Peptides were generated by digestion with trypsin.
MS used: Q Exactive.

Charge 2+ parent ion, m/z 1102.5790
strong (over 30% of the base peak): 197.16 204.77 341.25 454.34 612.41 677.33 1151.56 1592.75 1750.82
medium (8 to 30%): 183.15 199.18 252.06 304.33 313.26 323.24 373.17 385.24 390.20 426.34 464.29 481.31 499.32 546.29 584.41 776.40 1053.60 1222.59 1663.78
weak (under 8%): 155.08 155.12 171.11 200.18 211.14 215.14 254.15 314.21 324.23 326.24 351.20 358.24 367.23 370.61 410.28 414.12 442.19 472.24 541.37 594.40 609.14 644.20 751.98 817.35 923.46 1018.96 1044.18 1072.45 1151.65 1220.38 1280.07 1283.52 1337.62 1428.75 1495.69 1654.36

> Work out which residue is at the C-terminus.
It is lysine (K).

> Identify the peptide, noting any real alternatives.
KVIISAPSADAPMFVMGVNEK (99%)

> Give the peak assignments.
- a2, 200.18
- b2-NH3, 211.14
- a3, 313.26
- internal IIS, 314.21
- b3-H2O, 323.24
- b3-NH3, 324.23
- internal VII, 326.24
- b3, 341.25
- y3-NH3, 373.17
- internal IISA, 385.24
- y3, 390.20
- a4, 426.34
- internal PSADA, 442.19
- b4, 454.34
- y4-NH3, 472.24
- b5, 541.37
- y5, 546.29
- a6, 584.41
- b6-H2O, 594.40
- b6, 612.41
- y6, 677.33
- y7, 776.40
- y8, 923.46
- b11, 1053.60
- y10, 1151.56
- y11, 1222.59
- y12, 1337.62
- b14, 1428.75
- y14, 1495.69
- y15, 1592.75
- y16, 1663.78
- y17, 1750.82

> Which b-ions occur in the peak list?
b3, b4, b5, b6, b11 and b14.